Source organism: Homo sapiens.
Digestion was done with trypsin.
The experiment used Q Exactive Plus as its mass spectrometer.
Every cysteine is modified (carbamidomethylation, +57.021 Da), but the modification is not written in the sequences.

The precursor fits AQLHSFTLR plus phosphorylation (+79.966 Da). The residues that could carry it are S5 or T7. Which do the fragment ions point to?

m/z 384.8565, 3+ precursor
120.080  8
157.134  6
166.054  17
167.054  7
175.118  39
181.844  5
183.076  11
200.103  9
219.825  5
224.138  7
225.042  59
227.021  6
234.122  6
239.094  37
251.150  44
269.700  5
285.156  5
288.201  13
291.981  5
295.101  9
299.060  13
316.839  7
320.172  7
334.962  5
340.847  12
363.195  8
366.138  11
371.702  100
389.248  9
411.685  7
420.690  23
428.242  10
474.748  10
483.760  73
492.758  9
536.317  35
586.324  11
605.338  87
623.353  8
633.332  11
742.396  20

The fragment evidence, y3 at 389.248 and y4 at 536.317, agrees with S5 but not with T7. Assigned site S5: AQLHS(+79.97)FTLR.

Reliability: 0.99
Fragment annotation: 120.08 F immonium, 175.12 y1, 183.08 b2-NH3, 200.10 b2, 251.15 int LH, 288.20 y2, 371.70 y6-H3PO4(2+), 389.25 y3, 411.69 y6-H2O(2+), 420.69 y6(2+), 428.24 y7-H3PO4(2+), 536.32 y4, 605.34 y5-H3PO4, 742.40 y6-H3PO4